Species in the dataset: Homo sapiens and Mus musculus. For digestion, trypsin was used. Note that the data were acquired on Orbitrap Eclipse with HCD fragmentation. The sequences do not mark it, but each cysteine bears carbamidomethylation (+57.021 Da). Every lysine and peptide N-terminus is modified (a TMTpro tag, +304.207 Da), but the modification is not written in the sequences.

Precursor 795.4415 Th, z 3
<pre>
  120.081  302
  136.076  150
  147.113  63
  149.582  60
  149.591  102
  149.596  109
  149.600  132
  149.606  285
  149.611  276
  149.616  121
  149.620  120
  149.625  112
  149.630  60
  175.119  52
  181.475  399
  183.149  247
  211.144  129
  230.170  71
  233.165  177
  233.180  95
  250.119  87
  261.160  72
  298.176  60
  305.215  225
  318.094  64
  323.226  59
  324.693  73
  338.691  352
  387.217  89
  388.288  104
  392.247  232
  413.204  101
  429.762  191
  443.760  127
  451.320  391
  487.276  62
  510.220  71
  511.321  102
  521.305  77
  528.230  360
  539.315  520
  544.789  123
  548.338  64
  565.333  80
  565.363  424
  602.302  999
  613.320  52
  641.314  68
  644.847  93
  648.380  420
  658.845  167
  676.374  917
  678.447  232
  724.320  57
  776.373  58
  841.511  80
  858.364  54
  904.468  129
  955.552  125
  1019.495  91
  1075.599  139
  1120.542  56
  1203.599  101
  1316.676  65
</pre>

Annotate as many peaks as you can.
451.320 = y1 +K | 565.363 = y2 +N | 678.447 = y3 +I | 841.511 = y4 +Y | 955.552 = y5 +N | 392.247 = b1 +S | 539.315 = b2 +F | 676.374 = b3 +H | 338.691 = b3^2 | 387.217 = b4^2 +P | 443.760 = b5^2 +L | 487.276 = b6^2 +S | 544.789 = b7^2 +D | 1203.599 = b8 +D | 602.302 = b8^2 | 1316.676 = b9 +L | 658.845 = b9^2 | 548.338 = y2-17 | 521.305 = b2-18 | 511.321 = a2 | 648.380 = a3 | 183.149 = int. PL-28 | 211.144 = int. PL | 298.176 = int. PLS | 318.094 = int. SDD | 413.204 = int. PLSD | 528.230 = int. PLSDD | 641.314 = int. PLSDDL | 120.081 = immonium F | 136.076 = immonium Y | 305.215 = intact tag

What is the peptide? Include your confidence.
* SFHPLSDDLINYINK, 0.99

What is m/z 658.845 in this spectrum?
At m/z 658.845: b9^2, corresponding to the first 9 residues (SFHPLSDDL), charge 2+.